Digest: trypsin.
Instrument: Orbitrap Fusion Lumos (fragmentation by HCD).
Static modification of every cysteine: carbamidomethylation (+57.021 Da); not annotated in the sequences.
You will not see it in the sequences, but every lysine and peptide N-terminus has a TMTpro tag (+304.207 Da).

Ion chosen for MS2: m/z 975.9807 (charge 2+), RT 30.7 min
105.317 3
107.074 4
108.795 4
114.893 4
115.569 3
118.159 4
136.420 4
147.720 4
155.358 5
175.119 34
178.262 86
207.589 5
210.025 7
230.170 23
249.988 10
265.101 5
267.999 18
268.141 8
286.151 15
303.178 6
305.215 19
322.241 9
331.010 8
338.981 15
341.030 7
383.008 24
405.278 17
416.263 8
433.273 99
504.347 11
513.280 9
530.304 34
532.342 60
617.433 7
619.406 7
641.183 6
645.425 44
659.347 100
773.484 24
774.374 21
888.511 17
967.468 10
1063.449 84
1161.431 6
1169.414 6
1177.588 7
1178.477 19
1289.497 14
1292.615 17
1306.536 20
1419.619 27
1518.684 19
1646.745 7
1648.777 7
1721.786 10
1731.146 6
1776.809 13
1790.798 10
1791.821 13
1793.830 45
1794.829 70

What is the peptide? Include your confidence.
* QVIQDCEDENIQR: very high

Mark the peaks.
659.347: y5 | 433.273: b1 | 1063.449: y8 | 532.342: b2 | 645.425: b3 | 530.304: y4 | 175.119: y1 | 1419.619: y11 | 773.484: b4 | 774.374: y6 | 1306.536: y10 | 305.215: tag ion | 1178.477: y9 | 1518.684: y12 | 888.511: b5 | 405.278: a1 | 1292.615: b8 | 286.151: y2-NH3 | 1289.497: y10-NH3 | 504.347: a2 | 967.468: parent-NH3++ | 513.280: y4-NH3 | 416.263: y3 | 1177.588: b7 | 617.433: a3 | 1648.777: b11 | 303.178: y2

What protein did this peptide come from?
Integrin alpha-1 (Itga1, Q3V3R4), residues 292 to 304.